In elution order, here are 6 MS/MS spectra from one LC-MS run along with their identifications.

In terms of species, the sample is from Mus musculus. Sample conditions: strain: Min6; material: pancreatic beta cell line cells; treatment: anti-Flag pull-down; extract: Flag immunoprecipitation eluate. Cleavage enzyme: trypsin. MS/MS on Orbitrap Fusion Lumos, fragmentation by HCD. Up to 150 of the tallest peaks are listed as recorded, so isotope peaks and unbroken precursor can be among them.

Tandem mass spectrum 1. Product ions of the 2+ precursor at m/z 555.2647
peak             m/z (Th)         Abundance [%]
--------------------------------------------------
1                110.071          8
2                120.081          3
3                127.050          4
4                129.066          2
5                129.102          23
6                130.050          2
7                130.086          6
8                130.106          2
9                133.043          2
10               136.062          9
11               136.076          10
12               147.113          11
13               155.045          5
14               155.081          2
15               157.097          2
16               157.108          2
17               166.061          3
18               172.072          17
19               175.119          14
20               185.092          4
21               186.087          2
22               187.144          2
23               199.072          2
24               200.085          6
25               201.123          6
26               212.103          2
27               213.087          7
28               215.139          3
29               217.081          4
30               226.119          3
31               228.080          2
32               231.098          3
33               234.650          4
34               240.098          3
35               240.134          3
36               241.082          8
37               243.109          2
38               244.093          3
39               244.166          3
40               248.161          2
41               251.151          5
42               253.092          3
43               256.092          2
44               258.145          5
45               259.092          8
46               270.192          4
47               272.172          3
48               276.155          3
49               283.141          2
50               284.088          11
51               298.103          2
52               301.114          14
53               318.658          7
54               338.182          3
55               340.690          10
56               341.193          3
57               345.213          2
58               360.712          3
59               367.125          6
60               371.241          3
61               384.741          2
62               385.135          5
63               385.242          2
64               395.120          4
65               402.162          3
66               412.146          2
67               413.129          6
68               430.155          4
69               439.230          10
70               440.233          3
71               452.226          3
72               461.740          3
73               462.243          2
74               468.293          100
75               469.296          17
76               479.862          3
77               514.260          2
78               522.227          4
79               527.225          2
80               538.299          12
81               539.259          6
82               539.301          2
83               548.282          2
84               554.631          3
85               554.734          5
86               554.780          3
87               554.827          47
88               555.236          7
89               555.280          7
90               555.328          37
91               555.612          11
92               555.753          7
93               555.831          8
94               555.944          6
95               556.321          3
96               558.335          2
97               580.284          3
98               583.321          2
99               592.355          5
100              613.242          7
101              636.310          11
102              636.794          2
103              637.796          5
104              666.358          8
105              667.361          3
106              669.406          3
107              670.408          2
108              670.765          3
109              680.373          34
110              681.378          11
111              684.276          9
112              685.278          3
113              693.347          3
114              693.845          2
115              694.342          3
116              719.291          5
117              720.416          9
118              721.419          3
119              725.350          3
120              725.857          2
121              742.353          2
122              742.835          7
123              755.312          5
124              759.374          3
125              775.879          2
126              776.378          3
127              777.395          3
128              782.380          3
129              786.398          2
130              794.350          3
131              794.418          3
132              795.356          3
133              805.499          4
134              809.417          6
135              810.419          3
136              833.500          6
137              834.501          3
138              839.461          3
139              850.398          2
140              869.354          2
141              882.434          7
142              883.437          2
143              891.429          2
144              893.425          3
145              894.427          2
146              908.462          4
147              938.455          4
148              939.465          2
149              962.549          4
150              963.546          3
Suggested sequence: GNEEPDPPVR
Estimated confidence: 99%
Close rivals: -
Theoretical neutral mass: 1108.5149 Da
Bonds covered: 7 of 9
Ion assignments: 155.045 b2-NH3; 157.108 y1-H2O; 172.072 b2; 175.119 y1; 284.088 b3-NH3; 301.114 b3; 340.690 y6^2; 341.193 y6^2 iso1; 371.241 y3; 402.162 a4; 412.146 b4-H2O; 413.129 b4-NH3; 430.155 b4; 468.293 y4; 469.296 y4 iso1; 583.321 y5; 680.373 y6; 681.378 y6 iso1; 809.417 y7; 810.419 y7 iso1; 938.455 y8; 939.465 y8 iso1

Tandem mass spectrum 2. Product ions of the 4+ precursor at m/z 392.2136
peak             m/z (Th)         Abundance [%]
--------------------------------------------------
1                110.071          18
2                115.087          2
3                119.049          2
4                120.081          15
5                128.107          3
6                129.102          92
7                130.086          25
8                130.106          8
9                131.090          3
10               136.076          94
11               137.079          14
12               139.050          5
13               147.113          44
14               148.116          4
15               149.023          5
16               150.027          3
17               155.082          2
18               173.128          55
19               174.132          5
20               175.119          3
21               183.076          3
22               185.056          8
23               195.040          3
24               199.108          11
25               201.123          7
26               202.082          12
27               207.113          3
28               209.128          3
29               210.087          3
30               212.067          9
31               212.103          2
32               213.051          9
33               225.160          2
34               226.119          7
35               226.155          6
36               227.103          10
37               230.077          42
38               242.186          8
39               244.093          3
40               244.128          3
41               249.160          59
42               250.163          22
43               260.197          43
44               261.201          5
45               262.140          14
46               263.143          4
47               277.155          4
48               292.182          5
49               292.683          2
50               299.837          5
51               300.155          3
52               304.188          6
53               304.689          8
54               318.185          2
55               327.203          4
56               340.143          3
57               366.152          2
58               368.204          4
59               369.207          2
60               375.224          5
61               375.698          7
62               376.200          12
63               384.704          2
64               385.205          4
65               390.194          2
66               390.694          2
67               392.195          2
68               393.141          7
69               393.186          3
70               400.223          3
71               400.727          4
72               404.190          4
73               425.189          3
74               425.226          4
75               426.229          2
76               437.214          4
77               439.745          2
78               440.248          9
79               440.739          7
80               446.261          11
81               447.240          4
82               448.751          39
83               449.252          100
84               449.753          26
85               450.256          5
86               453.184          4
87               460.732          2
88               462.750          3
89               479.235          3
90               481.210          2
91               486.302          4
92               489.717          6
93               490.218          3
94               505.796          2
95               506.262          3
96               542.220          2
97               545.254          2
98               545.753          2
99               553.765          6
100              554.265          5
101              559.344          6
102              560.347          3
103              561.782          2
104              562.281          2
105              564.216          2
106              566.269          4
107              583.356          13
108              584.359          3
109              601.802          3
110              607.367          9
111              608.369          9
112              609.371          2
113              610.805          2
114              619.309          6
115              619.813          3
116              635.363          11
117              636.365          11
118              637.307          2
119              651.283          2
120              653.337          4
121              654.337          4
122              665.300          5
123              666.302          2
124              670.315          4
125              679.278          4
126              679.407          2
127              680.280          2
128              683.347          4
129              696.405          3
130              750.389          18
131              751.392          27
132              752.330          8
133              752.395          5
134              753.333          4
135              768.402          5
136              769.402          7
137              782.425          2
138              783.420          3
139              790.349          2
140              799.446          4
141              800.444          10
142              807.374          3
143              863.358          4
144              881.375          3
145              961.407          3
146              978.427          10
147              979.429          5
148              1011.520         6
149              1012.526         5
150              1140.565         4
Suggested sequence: SLKPESGGNHIADLK
Estimated confidence: 99%
Close rivals: -
Theoretical neutral mass: 1564.8209 Da
Bonds covered: 11 of 14
Ion assignments: 110.071 imm(H); 129.102 y1-H2O; 130.086 y1-NH3; 130.106 y1-H2O iso1; 131.090 y1-NH3 iso1; 147.113 y1; 148.116 y1 iso1; 173.128 a2; 174.132 a2 iso1; 201.123 b2; 202.082 internal SGG; 242.186 y2-H2O; 260.197 y2; 261.201 y2 iso1; 300.155 internal IAD; 366.152 internal GGNH; 375.224 y3; 437.214 internal HIAD; 446.261 y4; 462.750 y9^2; 506.262 y10^2; 542.220 internal PESGGN; 559.344 y5; 560.347 y5 iso1; 561.782 y11-H2O^2; 562.281 y11-H2O^2 iso1; 610.805 y12-NH3^2; 619.309 y12^2; 619.813 y12^2 iso1; 696.405 y6; 783.420 parent^2; 1011.520 y10; 1012.526 y10 iso1; 1140.565 y11

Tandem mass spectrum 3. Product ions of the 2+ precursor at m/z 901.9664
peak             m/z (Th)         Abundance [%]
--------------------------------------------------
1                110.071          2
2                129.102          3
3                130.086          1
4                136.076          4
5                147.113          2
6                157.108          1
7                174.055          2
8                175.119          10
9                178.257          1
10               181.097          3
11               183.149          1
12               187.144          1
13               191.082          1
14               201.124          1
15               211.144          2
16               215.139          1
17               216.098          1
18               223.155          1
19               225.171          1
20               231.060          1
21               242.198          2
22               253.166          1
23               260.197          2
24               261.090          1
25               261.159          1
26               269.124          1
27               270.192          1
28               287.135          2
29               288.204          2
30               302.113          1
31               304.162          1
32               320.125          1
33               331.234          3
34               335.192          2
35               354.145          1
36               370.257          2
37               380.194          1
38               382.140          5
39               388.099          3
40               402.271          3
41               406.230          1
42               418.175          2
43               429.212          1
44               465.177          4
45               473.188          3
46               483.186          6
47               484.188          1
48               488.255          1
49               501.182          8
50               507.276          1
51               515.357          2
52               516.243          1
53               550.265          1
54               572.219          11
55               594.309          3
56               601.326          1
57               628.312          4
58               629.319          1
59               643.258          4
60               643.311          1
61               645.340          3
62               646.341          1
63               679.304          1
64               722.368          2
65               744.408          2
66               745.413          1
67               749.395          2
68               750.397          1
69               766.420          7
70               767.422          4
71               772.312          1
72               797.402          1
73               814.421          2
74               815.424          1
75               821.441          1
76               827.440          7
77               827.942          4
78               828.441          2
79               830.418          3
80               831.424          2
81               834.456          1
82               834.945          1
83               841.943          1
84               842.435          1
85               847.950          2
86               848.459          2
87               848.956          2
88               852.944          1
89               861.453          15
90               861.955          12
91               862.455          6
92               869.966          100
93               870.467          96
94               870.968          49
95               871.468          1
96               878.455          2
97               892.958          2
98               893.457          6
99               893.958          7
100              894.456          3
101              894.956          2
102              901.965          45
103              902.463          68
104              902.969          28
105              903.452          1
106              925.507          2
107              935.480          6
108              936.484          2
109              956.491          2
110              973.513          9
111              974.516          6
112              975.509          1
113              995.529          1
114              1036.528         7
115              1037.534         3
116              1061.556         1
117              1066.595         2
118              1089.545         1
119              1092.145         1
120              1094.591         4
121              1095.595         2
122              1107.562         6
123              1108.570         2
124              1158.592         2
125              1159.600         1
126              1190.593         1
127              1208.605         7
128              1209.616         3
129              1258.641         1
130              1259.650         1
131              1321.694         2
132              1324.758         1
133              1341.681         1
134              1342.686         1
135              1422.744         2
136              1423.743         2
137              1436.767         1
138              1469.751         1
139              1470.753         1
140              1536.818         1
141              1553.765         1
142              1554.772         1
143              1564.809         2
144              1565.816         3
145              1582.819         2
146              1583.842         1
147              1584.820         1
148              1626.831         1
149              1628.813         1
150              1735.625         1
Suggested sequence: RIQM(+15.99)GIDQTVPLMER
Estimated confidence: 90%
Close rivals: -
Theoretical neutral mass: 1801.9179 Da
Bonds covered: 7 of 14
Ion assignments: 157.108 y1-H2O; 175.119 y1; 242.198 a2; 253.166 b2-NH3; 270.192 b2; 287.135 y2-NH3; 304.162 y2; 370.257 a3; 418.175 y3-NH3; 628.312 y5-NH3; 629.319 y5-NH3 iso1; 645.340 y5; 646.341 y5 iso1; 744.408 y6; 745.413 y6 iso1; 766.420 b7-CH4SO; 767.422 b7-CH4SO iso1; 827.440 y7-H2O; 828.441 y7-H2O iso1; 830.418 b7; 831.424 b7 iso1; 869.966 parent-CH4SO^2; 870.467 parent-CH4SO^2 iso1; 870.968 parent-CH4SO^2 iso2; 871.468 parent-CH4SO^2 iso3; 892.958 parent-H2O^2; 893.457 parent-NH3^2; 893.958 parent-NH3^2 iso1; 894.456 parent-NH3^2 iso2; 894.956 parent-NH3^2 iso3; 901.965 parent^2; 902.463 parent^2 iso1; 902.969 parent^2 iso2; 956.491 y8-NH3; 973.513 y8; 974.516 y8 iso1; 995.529 b9-CH4SO; 1094.591 b10-CH4SO; 1095.595 b10-CH4SO iso1; 1158.592 b10; 1159.600 b10 iso1; 1258.641 y11; 1259.650 y11 iso1; 1341.681 y12-CH4SO; 1342.686 y12-CH4SO iso1; 1469.751 y13-CH4SO; 1470.753 y13-CH4SO iso1; 1564.809 b14-CH4SO; 1565.816 b14-CH4SO iso1; 1582.819 y14-CH4SO; 1628.813 b14

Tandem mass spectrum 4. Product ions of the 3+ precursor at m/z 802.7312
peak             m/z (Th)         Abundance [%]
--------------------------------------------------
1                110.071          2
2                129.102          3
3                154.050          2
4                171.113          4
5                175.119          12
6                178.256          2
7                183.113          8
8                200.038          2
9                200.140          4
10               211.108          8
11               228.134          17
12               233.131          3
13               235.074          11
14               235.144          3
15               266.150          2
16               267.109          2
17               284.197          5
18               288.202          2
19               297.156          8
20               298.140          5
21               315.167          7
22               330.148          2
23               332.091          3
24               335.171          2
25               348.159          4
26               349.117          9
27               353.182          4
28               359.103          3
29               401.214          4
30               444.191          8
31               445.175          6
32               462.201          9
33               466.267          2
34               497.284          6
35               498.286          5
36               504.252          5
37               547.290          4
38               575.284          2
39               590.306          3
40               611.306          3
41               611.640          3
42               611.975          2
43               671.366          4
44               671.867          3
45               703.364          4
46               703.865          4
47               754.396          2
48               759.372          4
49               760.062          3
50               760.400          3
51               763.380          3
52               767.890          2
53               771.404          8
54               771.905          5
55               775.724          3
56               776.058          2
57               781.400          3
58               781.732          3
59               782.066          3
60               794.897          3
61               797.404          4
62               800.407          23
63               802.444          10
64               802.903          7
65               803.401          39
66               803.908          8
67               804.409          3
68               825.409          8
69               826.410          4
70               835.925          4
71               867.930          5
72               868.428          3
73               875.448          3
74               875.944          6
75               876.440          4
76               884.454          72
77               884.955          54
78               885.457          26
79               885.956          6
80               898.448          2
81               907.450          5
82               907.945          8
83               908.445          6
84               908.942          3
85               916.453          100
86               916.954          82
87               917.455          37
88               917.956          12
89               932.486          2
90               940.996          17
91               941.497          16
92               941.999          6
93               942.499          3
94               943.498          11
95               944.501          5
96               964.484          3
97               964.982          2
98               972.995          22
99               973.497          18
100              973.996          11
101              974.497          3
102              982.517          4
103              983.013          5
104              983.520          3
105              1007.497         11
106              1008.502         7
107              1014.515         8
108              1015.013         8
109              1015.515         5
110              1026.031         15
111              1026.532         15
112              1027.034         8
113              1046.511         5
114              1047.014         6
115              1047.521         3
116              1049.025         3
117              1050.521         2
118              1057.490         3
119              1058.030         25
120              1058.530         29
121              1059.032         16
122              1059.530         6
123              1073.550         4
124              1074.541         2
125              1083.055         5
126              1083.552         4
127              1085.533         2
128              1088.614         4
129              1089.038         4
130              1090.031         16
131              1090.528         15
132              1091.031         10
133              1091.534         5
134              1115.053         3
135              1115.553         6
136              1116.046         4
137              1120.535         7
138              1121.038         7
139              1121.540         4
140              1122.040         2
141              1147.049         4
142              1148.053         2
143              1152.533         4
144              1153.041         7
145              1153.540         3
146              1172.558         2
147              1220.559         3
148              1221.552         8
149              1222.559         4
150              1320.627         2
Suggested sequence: LNSM(+15.99)LPEAERLEPFSM(+15.99)KPER
Estimated confidence: 99%
Close rivals: -
Theoretical neutral mass: 2405.1719 Da
Bonds covered: 12 of 19
Ion assignments: 175.119 y1; 200.140 a2; 211.108 b2-NH3; 228.134 b2; 235.074 internal SM(+15.99); 297.156 b3-H2O; 298.140 b3-NH3; 315.167 b3; 330.148 internal SM(+15.99)L-H2O; 348.159 internal SM(+15.99)L; 349.117 internal NSM(+15.99); 401.214 y3; 444.191 b4-H2O; 445.175 b4-NH3; 462.201 b4; 504.252 y8^2; 547.290 a5; 575.284 b5; 671.366 y11-CH4SO^2; 671.867 y11-CH4SO^2 iso1; 703.364 y11^2; 703.865 y11^2 iso1; 759.372 y12-NH3^2; 763.380 y6; 767.890 y12^2; 781.400 parent-CH4SO^3; 781.732 parent-CH4SO^3 iso1; 782.066 parent-CH4SO^3 iso2; 794.897 y13-NH3^2; 835.925 y14-CH4SO^2; 867.930 y14^2; 868.428 y14^2 iso1; 884.454 y15-CH4SO^2; 884.955 y15-CH4SO^2 iso1; 885.457 y15-CH4SO^2 iso2; 885.956 y15-CH4SO^2 iso3; 907.450 y15-H2O^2; 907.945 y15-NH3^2; 908.445 y15-NH3^2 iso1; 908.942 y15-NH3^2 iso2; 916.453 y15^2; 916.954 y15^2 iso1; 917.455 y15^2 iso2; 917.956 y15^2 iso3; 940.996 y16-CH4SO^2; 941.497 y16-CH4SO^2 iso1; 941.999 y16-CH4SO^2 iso2; 942.499 y16-CH4SO^2 iso3; 943.498 y8-CH4SO; 944.501 y8-CH4SO iso1; 964.484 y16-NH3^2; 964.982 y16-NH3^2 iso1; 972.995 y16^2; 973.497 y16^2 iso1; 973.996 y16^2 iso2; 974.497 y16^2 iso3; 1007.497 y8; 1008.502 y8 iso1; 1014.515 y17-CH4SO^2; 1015.013 y17-CH4SO^2 iso1; 1015.515 y17-CH4SO^2 iso2; 1046.511 y17^2; 1047.014 y17^2 iso1; 1047.521 y17^2 iso2; 1058.030 y18-CH4SO^2; 1058.530 y18-CH4SO^2 iso1; 1059.032 y18-CH4SO^2 iso2; 1059.530 y18-CH4SO^2 iso3; 1090.031 y18^2; 1090.528 y18^2 iso1; 1091.031 y18^2 iso2; 1091.534 y18^2 iso3; 1115.053 y19-CH4SO^2; 1115.553 y19-CH4SO^2 iso1; 1116.046 y19-CH4SO^2 iso2; 1147.049 y19^2

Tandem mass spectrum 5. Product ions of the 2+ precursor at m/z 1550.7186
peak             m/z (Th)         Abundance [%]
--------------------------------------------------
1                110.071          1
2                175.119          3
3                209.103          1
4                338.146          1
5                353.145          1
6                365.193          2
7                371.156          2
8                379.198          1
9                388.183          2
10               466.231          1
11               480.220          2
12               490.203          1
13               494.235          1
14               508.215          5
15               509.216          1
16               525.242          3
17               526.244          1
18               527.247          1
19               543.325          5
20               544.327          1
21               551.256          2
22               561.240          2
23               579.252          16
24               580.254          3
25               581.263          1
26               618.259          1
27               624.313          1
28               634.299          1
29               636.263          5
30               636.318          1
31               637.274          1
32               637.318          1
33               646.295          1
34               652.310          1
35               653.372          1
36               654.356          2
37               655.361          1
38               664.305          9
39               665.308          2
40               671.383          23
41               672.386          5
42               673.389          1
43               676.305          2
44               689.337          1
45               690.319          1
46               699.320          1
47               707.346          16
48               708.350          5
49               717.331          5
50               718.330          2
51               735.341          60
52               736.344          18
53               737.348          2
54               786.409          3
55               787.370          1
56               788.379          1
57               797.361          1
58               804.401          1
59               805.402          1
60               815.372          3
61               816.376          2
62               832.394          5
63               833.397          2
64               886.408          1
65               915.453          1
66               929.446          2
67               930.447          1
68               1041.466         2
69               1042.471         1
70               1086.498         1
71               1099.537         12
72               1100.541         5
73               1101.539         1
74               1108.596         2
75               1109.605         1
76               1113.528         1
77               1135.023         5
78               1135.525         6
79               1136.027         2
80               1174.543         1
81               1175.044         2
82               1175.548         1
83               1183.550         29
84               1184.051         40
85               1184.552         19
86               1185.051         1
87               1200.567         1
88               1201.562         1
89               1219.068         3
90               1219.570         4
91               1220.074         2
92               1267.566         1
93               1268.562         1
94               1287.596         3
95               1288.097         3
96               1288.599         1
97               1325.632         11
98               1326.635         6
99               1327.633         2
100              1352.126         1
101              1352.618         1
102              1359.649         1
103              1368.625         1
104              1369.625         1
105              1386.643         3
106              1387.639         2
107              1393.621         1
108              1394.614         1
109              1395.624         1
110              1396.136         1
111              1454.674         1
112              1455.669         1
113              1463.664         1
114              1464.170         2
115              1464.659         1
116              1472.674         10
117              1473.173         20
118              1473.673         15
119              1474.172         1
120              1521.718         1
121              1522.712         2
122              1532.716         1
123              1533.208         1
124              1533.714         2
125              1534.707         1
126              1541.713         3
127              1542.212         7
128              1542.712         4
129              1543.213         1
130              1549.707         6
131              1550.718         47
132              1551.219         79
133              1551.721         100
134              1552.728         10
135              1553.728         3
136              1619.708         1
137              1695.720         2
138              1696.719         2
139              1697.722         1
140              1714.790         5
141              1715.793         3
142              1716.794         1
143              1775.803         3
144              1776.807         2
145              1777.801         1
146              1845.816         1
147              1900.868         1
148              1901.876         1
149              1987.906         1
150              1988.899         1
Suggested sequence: GVPGSEHAPPPSSWYPEPEPSEDQPSALR
Estimated confidence: 99%
Close rivals: -
Theoretical neutral mass: 3099.4210 Da
Bonds covered: 18 of 28
Ion assignments: 110.071 imm(H); 175.119 y1; 209.103 internal HA; 338.146 internal EHA; 371.156 internal PGSE; 379.198 internal PPPS; 466.231 internal PPPSS; 508.215 internal PGSEH; 509.216 internal PGSEH iso1; 543.325 y5; 544.327 y5 iso1; 579.252 internal PGSEHA; 580.254 internal PGSEHA iso1; 646.295 b7-H2O; 652.310 internal PPPSSW; 653.372 y6-H2O; 654.356 y6-NH3; 655.361 y6-NH3 iso1; 664.305 b7; 665.308 b7 iso1; 671.383 y6; 672.386 y6 iso1; 673.389 y6 iso2; 707.346 a8; 708.350 a8 iso1; 717.331 b8-H2O; 718.330 b8-H2O iso1; 735.341 b8; 736.344 b8 iso1; 737.348 b8 iso2; 786.409 y7; 804.401 a9; 805.402 a9 iso1; 832.394 b9; 833.397 b9 iso1; 915.453 y8; 929.446 b10; 930.447 b10 iso1; 1086.498 y19^2; 1099.537 y10; 1100.541 y10 iso1; 1101.539 y10 iso2; 1113.528 b12; 1135.023 y20^2; 1135.525 y20^2 iso1; 1136.027 y20^2 iso2; 1174.543 y21-H2O^2; 1175.044 y21-NH3^2; 1175.548 y21-NH3^2 iso1; 1183.550 y21^2; 1184.051 y21^2 iso1; 1184.552 y21^2 iso2; 1185.051 y21^2 iso3; 1200.567 b13; 1201.562 b13 iso1; 1219.068 y22^2; 1219.570 y22^2 iso1; 1220.074 y22^2 iso2; 1287.596 y23^2; 1288.097 y23^2 iso1; 1288.599 y23^2 iso2; 1325.632 y12; 1326.635 y12 iso1; 1327.633 y12 iso2; 1352.126 y24^2; 1352.618 y24^2 iso1; 1368.625 b14-H2O; 1369.625 b14-H2O iso1; 1386.643 b14; 1387.639 b14 iso1; 1454.674 y13; 1455.669 y13 iso1; 1463.664 b28^2; 1464.170 y27-NH3^2; 1464.659 y27-NH3^2 iso1; 1472.674 y27^2; 1473.173 y27^2 iso1; 1473.673 y27^2 iso2; 1474.172 y27^2 iso3; 1533.714 y14-H2O; 1534.707 y14-H2O iso1; 1541.713 parent-H2O^2; 1542.212 parent-NH3^2; 1542.712 parent-NH3^2 iso1; 1543.213 parent-NH3^2 iso2; 1550.718 parent^2; 1551.219 parent^2 iso1; 1551.721 parent^2 iso2; 1714.790 y15; 1715.793 y15 iso1; 1716.794 y15 iso2; 1775.803 b17; 1776.807 b17 iso1; 1777.801 b17 iso2; 1900.868 y16; 1901.876 y16 iso1; 1987.906 y17; 1988.899 y17 iso1

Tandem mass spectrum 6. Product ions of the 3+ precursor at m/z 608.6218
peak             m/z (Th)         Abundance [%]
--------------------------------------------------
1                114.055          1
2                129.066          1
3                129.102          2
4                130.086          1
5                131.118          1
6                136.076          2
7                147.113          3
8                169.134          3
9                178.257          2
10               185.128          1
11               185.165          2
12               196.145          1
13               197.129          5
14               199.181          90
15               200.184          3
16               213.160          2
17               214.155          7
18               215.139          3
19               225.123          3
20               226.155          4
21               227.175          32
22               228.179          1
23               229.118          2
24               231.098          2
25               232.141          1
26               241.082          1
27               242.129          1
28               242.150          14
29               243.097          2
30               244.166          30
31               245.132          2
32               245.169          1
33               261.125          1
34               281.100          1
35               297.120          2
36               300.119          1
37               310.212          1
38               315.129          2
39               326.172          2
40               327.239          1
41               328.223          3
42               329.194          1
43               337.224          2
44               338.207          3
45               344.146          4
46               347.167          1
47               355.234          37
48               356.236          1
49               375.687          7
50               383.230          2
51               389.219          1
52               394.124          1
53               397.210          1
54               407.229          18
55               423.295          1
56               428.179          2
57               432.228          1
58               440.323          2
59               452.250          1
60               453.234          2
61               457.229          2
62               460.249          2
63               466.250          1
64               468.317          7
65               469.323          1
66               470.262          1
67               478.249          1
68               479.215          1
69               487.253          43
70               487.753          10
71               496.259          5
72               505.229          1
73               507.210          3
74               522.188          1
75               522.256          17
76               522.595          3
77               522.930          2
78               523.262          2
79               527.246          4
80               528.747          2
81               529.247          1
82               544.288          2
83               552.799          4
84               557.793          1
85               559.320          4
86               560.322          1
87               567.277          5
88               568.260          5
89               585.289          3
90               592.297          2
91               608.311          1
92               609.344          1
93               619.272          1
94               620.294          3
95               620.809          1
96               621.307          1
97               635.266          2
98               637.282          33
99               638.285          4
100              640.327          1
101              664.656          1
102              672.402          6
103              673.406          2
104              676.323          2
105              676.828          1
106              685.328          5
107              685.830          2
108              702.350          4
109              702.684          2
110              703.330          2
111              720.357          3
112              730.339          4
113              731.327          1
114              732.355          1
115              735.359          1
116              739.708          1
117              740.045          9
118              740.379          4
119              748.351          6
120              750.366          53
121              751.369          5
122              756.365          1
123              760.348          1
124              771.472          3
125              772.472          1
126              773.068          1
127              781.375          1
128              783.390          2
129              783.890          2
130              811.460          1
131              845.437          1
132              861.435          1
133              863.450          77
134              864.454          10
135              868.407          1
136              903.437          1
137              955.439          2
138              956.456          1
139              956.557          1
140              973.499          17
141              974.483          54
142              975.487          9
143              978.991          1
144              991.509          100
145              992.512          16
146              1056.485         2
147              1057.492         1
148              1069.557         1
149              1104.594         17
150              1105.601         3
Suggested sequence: EEPVEALTSSWEHGPR
Estimated confidence: 90%
Close rivals: -
Theoretical neutral mass: 1822.8486 Da
Bonds covered: 10 of 15
Ion assignments: 231.098 a2; 241.082 b2-H2O; 329.194 y3; 466.250 y4; 522.595 y14^3; 522.930 y14^3 iso1; 523.262 y14^3 iso2; 528.747 y9^2; 529.247 y9^2 iso1; 585.289 y10^2; 620.809 y11^2; 621.307 y11^2 iso1; 637.282 b6-H2O; 638.285 b6-H2O iso1; 676.323 y12-H2O^2; 676.828 y12-H2O^2 iso1; 685.328 y12^2; 685.830 y12^2 iso1; 750.366 b7-H2O; 751.369 b7-H2O iso1; 781.375 y6; 783.390 y14^2; 783.890 y14^2 iso1; 868.407 y7; 955.439 y8; 956.456 b9; 1056.485 y9; 1057.492 y9 iso1
Probable second peptide in the scan: IIQLLDDYPK (2+, m/z 609.34): 147.113 y1; 227.175 b2; 244.166 y2; 355.234 b3; 407.229 y3; 468.317 b4; 522.256 y4; 811.460 b7; 863.450 y7; 991.509 y8; 1104.594 y9